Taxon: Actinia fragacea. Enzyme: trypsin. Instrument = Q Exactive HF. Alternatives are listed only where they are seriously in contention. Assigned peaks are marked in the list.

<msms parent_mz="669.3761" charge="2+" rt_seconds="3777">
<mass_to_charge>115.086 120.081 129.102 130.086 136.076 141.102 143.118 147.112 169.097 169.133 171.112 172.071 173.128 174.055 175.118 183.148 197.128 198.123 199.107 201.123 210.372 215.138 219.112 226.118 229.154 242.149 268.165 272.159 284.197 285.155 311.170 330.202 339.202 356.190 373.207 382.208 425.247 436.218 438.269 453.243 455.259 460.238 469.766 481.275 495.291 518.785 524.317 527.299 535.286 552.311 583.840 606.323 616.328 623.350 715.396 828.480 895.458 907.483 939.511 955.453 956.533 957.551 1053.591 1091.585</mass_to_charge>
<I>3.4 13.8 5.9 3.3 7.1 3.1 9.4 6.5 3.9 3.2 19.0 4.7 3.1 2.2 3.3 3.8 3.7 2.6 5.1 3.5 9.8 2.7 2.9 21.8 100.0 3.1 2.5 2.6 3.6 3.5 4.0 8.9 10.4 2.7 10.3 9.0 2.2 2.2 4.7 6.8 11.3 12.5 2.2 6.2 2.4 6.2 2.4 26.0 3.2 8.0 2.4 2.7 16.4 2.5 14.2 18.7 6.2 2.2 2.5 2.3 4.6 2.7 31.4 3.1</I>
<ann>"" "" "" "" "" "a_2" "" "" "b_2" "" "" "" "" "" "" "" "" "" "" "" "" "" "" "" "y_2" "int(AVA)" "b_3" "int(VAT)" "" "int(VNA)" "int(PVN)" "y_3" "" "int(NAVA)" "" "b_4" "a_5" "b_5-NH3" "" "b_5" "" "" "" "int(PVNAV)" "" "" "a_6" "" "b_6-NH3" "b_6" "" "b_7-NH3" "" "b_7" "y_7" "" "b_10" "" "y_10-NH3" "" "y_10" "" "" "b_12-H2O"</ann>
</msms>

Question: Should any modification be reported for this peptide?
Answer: Nope.

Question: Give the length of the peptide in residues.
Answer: 14 amino acid residues.

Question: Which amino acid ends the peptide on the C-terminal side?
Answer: Leucine or isoleucine, written L/I.

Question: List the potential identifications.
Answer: APVNAVATNGLTPL
Probability: 99%
Not ruled out: -

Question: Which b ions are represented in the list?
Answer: b2, b3, b4, b5, b6, b7 and b10.